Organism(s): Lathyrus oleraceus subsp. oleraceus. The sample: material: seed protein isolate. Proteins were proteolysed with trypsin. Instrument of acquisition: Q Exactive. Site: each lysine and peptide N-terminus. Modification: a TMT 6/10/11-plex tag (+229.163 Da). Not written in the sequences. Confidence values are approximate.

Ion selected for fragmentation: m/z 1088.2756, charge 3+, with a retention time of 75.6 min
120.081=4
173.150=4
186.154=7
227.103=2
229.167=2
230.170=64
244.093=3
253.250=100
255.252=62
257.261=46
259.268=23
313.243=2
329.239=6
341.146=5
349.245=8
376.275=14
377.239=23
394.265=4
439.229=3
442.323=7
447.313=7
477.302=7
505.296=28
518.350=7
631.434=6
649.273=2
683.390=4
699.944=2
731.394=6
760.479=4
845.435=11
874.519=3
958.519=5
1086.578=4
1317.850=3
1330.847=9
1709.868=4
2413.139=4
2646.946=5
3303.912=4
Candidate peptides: {"FQPENLQQNQTIFDKVNELAAK": 0.99}
PTMs: only the fixed ones
Elemental formula: C138[13C]12H239N34[15N]3O43
Monoisotopic mass: 3261.7966 Da
Explained intensity: 42%
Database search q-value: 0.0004
Species: Pisum sativum
Measured neutral mass: 3261.805 Da
Assigned peaks:
120.081 immonium F
230.170 whole tag
341.146 internal-PEN
349.245 a1+
376.275 y1+
377.239 b1+
447.313 y2+
477.302 a2+
505.296 b2+
518.350 y3+
631.434 y4+
731.394 b4+
760.479 y5+
845.435 b5+
874.519 y6+
958.519 b6+
1086.578 b7+
1330.847 y8+